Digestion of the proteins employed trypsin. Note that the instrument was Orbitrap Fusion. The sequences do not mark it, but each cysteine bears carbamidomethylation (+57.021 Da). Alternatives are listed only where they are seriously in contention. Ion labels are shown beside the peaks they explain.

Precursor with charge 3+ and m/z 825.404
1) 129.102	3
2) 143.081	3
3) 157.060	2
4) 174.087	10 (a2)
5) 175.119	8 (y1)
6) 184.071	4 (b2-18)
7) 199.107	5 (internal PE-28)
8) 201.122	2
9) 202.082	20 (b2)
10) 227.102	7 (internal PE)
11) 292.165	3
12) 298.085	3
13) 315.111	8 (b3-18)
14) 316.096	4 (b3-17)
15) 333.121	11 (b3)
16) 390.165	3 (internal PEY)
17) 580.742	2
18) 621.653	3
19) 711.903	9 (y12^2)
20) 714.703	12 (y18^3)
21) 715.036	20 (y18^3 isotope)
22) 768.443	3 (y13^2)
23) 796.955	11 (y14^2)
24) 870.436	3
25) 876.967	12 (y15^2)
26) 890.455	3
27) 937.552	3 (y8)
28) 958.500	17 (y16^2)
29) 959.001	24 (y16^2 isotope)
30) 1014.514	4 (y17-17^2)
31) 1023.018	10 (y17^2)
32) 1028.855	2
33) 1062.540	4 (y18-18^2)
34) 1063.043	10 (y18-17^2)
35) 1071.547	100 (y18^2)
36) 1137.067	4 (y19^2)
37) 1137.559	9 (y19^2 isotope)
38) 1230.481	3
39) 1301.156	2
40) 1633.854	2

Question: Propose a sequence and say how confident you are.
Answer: NSMPEYCGLGWNKPLPGELRR [0.99]